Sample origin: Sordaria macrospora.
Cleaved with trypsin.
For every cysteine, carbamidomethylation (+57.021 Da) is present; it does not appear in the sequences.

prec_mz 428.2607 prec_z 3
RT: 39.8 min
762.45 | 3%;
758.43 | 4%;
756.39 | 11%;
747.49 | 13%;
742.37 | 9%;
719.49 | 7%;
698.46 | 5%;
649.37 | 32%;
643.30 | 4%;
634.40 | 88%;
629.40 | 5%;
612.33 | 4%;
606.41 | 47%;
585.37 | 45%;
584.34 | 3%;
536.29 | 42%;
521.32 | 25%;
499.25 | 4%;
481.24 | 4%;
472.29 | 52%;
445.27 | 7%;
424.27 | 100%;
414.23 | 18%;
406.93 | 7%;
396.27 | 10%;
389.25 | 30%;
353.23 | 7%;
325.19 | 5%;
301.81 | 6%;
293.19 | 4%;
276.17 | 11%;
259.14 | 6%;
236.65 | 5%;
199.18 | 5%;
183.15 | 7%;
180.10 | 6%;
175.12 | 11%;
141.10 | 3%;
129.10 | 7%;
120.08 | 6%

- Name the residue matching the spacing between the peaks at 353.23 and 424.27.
  The difference is 71.04, which corresponds to alanine (A), residue mass 71.04.

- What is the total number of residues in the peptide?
  It contains 11 residues.

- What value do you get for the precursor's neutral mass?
  1281.760 Da, i.e. (m/z − 1.00728) × 3.

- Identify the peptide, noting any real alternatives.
  RPVAPIIM(+15.99)ITR (prob. 99%)

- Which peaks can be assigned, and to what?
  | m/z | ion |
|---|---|
| 175.12 | y1 +R |
| 276.17 | y2 +T |
| 389.25 | y3 +I |
| 536.29 | y4 +M(+15.99) |
| 649.37 | y5 +I |
| 325.19 | y5++ |
| 353.23 | b3 +RPV |
| 424.27 | b4 +A |
| 521.32 | b5 +P |
| 634.40 | b6 +I |
| 747.49 | b7 +I |
| 259.14 | y2-NH3 |
| 472.29 | y4-CH4SO |
| 585.37 | y5-CH4SO |
| 293.19 | y5-CH4SO++ |
| 396.27 | a4 |
| 606.41 | a6 |
| 719.49 | a7 |
| 406.93 | precursor-CH4SO+++ |

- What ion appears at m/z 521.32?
  The ion observed at m/z 521.32 is b5. It represents the first 5 residues (RPVAP), charge 1+.

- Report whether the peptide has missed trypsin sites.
  It has none.

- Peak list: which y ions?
  y1, y2, y3, y4 and y5.